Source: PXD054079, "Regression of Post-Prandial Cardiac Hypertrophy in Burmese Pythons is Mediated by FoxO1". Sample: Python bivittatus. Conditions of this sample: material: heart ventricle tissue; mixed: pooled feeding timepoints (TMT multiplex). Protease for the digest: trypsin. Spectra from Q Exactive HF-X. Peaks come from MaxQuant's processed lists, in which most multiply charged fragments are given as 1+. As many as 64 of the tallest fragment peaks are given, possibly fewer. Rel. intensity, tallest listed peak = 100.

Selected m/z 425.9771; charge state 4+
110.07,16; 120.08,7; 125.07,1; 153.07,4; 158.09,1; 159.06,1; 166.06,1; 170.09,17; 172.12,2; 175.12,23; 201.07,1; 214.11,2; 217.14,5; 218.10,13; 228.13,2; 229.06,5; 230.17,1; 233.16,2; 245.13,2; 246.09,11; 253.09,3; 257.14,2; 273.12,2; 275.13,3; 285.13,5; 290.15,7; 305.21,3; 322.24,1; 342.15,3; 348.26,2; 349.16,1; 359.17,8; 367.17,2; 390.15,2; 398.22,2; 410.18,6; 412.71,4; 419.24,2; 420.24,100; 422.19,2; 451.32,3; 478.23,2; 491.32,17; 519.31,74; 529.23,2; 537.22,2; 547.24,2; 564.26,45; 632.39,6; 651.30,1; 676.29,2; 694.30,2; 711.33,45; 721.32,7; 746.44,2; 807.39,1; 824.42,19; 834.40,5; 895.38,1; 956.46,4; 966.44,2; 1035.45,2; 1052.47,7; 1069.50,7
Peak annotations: 110.07 imm. H; 120.08 imm. F; 158.09 y1-NH3; 175.12 y1; 214.11 y3^2+; 217.14 internal ML-CO; 218.10 internal NM-CO; 228.13 internal IN; 245.13 internal ML; 246.09 internal NM; 253.09 internal HD; 257.14 internal FH-CO; 273.12 y2-NH3; 275.13 internal HH; 285.13 internal FH; 290.15 y2; 305.21 cleaved tag; 359.17 internal INM; 390.15 internal HHD; 398.22 internal LFH; 410.18 y3-NH3; 412.71 y6^2+; 420.24 b1; 422.19 internal FHH; 478.23 y7^2+; 491.32 a2; 519.31 b2; 537.22 internal FHHD; 547.24 y4-NH3; 564.26 y4; 632.39 b3; 694.30 y5-NH3; 711.33 y5; 746.44 b4; 807.39 y6-NH3; 824.42 y6; 1052.47 y8-NH3; 1069.50 y8
Possible peptides:
1) [TMTpro]-DVINMLFHHDR (99%)
Modified residues: a TMTpro tag on the N-terminus
Formula: C69[13C]7H118N20[15N]2O20S
Bond coverage: 10 of 10
Neutral mass: 1699.879 Da
Stretches of unproven order: none